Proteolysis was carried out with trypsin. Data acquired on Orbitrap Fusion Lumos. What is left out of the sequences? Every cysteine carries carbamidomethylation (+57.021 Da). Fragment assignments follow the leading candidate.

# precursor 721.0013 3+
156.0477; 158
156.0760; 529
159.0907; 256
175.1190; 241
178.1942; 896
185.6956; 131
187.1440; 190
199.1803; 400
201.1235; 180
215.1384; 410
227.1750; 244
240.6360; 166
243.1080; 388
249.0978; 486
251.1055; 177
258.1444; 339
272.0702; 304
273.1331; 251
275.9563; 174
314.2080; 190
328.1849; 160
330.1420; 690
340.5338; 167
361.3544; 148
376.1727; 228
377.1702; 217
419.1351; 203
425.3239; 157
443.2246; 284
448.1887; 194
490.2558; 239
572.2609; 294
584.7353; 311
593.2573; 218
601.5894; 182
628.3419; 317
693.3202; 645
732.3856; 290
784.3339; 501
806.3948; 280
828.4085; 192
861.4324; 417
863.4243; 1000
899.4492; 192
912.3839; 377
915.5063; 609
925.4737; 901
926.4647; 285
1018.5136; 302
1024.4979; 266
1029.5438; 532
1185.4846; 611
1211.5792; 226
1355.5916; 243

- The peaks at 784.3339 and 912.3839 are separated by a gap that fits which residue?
  With a residue mass of 128.0586, glutamine (Q) matches the gap of 128.0500.

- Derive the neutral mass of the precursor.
  2159.982 Da, which is the difference m/z − 1.00728 multiplied by 3.

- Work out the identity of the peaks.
  156.0760 -> y1, 159.0907 -> immonium W, 243.1080 -> y2, 258.1444 -> int GLS, 273.1331 -> a2, 330.1420 -> y3, 443.2246 -> y4, 448.1887 -> b7-NH3++, 572.2609 -> b4, 584.7353 -> b10-NH3++, 593.2573 -> b10++, 693.3202 -> y6, 784.3339 -> b6, 806.3948 -> y7, 863.4243 -> y8, 912.3839 -> b7, 1185.4846 -> b10, 1355.5916 -> b12

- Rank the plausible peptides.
  * NWRDPDQTDGLGLSYLSSH - 99%

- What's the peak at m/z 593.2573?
  Peak at m/z 593.2573, assigned b10++: the first 10 residues (NWRDPDQTDG), charge 2+.

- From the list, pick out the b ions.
  b4, b6, b7, b10 and b12.